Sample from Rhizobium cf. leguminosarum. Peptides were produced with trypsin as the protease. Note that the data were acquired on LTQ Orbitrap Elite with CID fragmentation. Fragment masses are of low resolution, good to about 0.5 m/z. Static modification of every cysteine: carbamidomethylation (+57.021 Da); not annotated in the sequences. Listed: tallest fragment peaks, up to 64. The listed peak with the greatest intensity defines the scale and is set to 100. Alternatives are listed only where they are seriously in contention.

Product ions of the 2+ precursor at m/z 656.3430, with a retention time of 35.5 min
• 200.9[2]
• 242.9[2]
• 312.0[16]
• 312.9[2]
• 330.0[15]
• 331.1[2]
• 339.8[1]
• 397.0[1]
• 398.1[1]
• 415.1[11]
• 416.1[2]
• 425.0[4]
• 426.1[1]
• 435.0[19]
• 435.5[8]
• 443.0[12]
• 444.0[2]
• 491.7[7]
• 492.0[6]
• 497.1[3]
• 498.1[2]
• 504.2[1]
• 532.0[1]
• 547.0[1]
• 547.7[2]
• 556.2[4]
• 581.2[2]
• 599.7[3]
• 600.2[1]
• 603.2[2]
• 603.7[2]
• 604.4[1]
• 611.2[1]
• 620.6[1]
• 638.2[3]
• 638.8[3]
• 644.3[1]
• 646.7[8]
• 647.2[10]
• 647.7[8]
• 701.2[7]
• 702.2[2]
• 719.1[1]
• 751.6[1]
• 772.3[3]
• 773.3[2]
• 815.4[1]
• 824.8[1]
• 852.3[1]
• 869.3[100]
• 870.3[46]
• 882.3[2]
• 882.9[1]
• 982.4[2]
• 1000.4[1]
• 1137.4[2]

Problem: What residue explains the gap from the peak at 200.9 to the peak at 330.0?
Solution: A residue mass of 129.0, that of glutamate (E), matches the observed gap of 129.1.

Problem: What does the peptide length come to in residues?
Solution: A total of 12 residues.

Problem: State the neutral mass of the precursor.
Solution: That works out to 1310.671 Da: (m/z − 1.00728) × 2.

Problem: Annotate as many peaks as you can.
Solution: {"y_4+": 497.1, "y_6+": 701.2, "y_7+": 772.3, "y_8+": 869.3, "y_8++": 435.0, "y_9++": 491.7, "y_10++": 556.2, "y_11++": 599.7, "b_2+": 200.9, "b_3+": 330.0, "b_4+": 443.0, "b_6+": 611.2, "b_10+": 1000.4, "b_4-H2O+": 425.0, "a_4+": 415.1, "b_3-H2O+ or y_2+": 312.0, "prec-H2O++": 647.2, "b_4-H2O+ 13C": 426.1, "b_4+ 13C": 444.0, "y_6+ 13C": 702.2, "y_7+ 13C": 773.3, "y_8+ 13C": 870.3}

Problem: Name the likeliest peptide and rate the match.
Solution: LSEIPAGFNAHR
Confidence in the match: firm, 99%

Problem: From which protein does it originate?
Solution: 2-oxoglutarate dehydrogenase E1 component (DLJ82_2677, A0A2Z4YGA7, Rhizobium leguminosarum), residues 643 to 654; it is shared, with other genes numbering 19.

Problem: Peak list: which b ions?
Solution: b2, b3, b4, b6 and b10.

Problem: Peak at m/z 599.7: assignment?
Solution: Identity of m/z 599.7: y_11++ - the last 11 residues (SEIPAGFNAHR), charge 2+.